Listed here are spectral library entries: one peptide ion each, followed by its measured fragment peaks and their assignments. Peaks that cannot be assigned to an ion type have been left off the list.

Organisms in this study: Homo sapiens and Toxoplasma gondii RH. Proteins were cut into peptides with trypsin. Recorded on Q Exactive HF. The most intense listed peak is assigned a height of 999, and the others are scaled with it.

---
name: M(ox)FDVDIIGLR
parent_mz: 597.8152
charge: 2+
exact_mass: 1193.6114
peaks:
  120.081: 91  # Imm-F
  175.120: 74  # y1
  267.116: 93  # a2
  295.111: 51  # b2
  328.196: 35  # y3-17
  345.225: 69  # y3
  410.139: 50  # b3
  458.310: 84  # y4
  571.394: 225  # y5
  686.421: 505  # y6
  785.487: 393  # y7
  900.514: 999  # y8
  1047.576: 207  # y9
Match probability: 99%

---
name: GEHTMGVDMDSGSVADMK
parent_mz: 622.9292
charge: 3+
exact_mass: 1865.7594
peaks:
  278.154: 163  # y2
  425.179: 167  # b4
  464.218: 219  # y4
  538.208: 150  # b5-18
  556.217: 147  # b5
  563.289: 163  # y5
  613.237: 312  # b6
  650.321: 244  # y6
  684.310: 150  # a7
  707.340: 615  # y7
  712.306: 227  # b7
  794.373: 729  # y8
  827.335: 999  # b8
  891.386: 241  # y9-18
  909.396: 634  # y9
  1073.423: 179  # b10
Match probability: 99%

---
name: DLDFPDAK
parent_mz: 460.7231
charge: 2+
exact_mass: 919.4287
peaks:
  120.081: 129  # Imm-F
  129.103: 146  # y1-18
  201.124: 748  # a2
  218.151: 237  # y2
  229.121: 117  # b2
  284.125: 169  # int(PDA)
  344.146: 89  # b3
  412.220: 178  # y4-18
  430.230: 874  # y4
  577.301: 750  # y5
  692.326: 999  # y6
Match probability: 99%

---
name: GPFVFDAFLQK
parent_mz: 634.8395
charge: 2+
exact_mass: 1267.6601
peaks:
  120.081: 187  # Imm-F
  127.087: 112  # a2
  129.103: 103  # y1-18
  147.113: 81  # y1
  155.082: 186  # b2
  258.146: 101  # y2-17
  275.173: 113  # y2
  302.151: 311  # b3
  334.140: 221  # int(FDA)
  388.255: 150  # y3
  447.220: 99  # int(DAFL)
  481.208: 89  # int(FDAF)
  535.321: 92  # y4
  606.364: 273  # y5
  721.383: 309  # y6
  868.451: 999  # y7
  967.519: 523  # y8
  1114.591: 272  # y9
Match probability: 99%